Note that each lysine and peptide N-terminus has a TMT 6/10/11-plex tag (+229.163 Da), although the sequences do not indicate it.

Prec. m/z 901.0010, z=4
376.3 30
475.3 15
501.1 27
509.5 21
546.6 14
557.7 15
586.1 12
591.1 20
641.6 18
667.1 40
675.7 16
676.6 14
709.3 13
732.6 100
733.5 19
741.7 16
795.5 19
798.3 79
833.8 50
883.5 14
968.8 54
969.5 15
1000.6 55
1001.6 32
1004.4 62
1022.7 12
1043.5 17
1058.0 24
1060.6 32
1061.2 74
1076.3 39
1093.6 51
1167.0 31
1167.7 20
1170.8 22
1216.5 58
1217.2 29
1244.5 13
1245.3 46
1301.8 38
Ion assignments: 376.3 y1 | 475.3 y2 | 546.6 y3 | 675.7 y4 | 1000.6 y7 | 501.1 y7²⁺ | 557.7 y8²⁺ | 1170.8 y9 | 586.1 y9²⁺ | 709.3 y11²⁺ | 968.8 y16²⁺ | 1004.4 y17²⁺ | 1060.6 y18²⁺ | 509.5 b8²⁺ | 591.1 b9²⁺ | 641.6 b10²⁺ | 741.7 b12²⁺ | 1058.0 b18²⁺ | 1167.0 b20²⁺ | 1216.5 b21²⁺ | 1244.5 b22²⁺ | 1001.6 y7 M+1
Possible sequences:
1. AFALVSQAYTSIIADDFAAFVGLPVEEAVK	fairly confident
Error: +6.0 ppm
Share of listed intensity explained: 47%
From protein: COP9 signalosome complex subunit 8 (COPS8, Q99627)
Protein positions: 117-146
Neutral mass: 3599.975 Da

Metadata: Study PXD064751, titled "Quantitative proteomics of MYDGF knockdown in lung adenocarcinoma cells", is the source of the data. The biological source of the sample is Homo sapiens. Protease: trypsin. Instrument and fragmentation method: Orbitrap Fusion Lumos, CID. Fragment masses are of low resolution, good to about 0.5 m/z.